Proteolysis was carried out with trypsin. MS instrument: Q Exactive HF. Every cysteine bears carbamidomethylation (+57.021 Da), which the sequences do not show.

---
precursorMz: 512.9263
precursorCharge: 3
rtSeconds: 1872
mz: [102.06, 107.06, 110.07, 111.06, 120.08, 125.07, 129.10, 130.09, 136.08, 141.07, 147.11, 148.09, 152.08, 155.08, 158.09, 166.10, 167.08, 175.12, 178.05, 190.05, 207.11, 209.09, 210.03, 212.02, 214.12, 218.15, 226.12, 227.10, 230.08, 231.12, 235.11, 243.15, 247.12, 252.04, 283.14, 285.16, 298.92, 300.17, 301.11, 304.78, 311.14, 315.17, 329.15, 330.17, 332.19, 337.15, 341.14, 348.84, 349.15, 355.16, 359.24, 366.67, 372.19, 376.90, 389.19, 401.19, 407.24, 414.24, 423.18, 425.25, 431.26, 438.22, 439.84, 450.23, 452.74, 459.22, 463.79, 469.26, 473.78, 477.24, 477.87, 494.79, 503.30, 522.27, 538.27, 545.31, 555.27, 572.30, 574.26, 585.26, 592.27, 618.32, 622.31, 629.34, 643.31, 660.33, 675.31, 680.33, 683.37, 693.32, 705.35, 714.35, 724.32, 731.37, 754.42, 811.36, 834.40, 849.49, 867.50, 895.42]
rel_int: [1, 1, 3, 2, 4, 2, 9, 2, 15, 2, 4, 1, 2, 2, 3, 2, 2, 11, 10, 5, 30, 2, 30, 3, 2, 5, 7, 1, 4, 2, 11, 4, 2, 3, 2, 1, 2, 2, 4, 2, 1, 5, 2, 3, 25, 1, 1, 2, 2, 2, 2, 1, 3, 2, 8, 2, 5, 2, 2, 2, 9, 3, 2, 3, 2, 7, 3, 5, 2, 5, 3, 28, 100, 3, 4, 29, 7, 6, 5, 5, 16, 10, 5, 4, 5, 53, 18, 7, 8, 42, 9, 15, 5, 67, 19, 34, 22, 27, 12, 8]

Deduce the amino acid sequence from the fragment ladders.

A precursor at m/z 512.9263 with charge 3+ means a neutral mass of 1535.757 Da.

y series, reading in from the C-terminus, initial value water plus a proton (19.018):
y1 147.11: +128.09 = K
y2 218.15: +71.04 = A
y3 332.19: +114.04 = N
y4 431.26: +99.07 = V
y5 545.31: +114.05 = N
y6 660.33: +115.02 = D
y7 731.37: +71.04 = A
From the final y ion to the whole peptide (MH+): 805.39 = a gap, left open

b ladder as read from the N-terminus, with a proton (1.007) as the base:
b2 235.11: +234.10 = a mass that would fit A + Y, or F + S, or H + P
b3 349.15: +114.04 = N
b4 477.24: +128.09 = K
b5 592.27: +115.03 = D
b6 693.32: +101.05 = T

Given the precursor mass, the b ion at 693.32 and the y ion at 731.37 break bonds that are 113.08 apart: L/I

These steps get as far as (234.10 Da)NKDTLADNVNAK, leaving the gaps open. Mass does not tell L from I, so L stands for either.

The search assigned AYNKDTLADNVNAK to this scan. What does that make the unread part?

- AY: calculated 234.100, observed 234.10
Its calculated mass is 1535.758 Da, and the precursor gives 1535.757.

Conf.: 99%
Fragment annotation:
- 129.10: y1-H2O
- 130.09: y1-NH3
- 136.08: immonium Y
- 147.11: y1
- 207.11: a2
- 214.12: internal NV
- 218.15: y2
- 230.08: internal DN
- 235.11: b2
- 243.15: internal NK
- 285.16: internal VNA
- 301.11: internal ADN
- 315.17: y3-NH3
- 329.15: internal DNV
- 330.17: internal DTL
- 332.19: y3
- 349.15: b3
- 414.24: y4-NH3
- 431.26: y4
- 477.24: b4
- 545.31: y5
- 574.26: b5-H2O
- 592.27: b5
- 643.31: y6-NH3
- 660.33: y6
- 675.31: b6-H2O
- 693.32: b6
- 714.35: y7-NH3
- 731.37: y7